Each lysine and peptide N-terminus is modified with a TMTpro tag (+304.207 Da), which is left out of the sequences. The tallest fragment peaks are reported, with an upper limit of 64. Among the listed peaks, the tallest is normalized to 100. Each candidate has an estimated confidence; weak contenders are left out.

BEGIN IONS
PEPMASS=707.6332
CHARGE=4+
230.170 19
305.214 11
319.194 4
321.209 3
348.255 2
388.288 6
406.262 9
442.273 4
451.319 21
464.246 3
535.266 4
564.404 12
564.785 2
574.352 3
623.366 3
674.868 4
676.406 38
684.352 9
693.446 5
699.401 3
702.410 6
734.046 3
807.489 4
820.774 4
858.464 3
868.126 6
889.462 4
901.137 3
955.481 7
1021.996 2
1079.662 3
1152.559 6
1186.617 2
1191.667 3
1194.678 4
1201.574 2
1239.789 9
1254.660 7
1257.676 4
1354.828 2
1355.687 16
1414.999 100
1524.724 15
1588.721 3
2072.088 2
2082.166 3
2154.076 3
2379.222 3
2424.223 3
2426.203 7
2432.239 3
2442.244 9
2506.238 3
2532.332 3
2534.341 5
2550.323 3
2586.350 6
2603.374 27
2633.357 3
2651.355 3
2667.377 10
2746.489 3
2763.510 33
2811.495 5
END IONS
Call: TYDRDNSGM[Oxidation]IDKNELK 99%
Explained intensity: 21%
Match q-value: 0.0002
Residues whose order the peaks leave open: Y2-D3, R4-D5, S7-I10
Annotation: [(451.319, "y1"), (564.404, "y2"), (693.446, "y3"), (807.489, "y4"), (1239.789, "y5"), (1354.828, "y6"), (406.262, "b1"), (684.352, "b3"), (955.481, "b5"), (535.266, "b6++"), (1588.721, "b11"), (1524.724, "b11-CH4SO"), (305.214, "tag ion")]

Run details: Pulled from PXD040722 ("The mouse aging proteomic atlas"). The sample material stems from Mus musculus. The sample: strain: C57BL/6J; genotype: wild type; mixed in run: ages 6, 15, 24 and 30 months. Enzyme used for proteolysis: trypsin. Instrument: Orbitrap Fusion Lumos.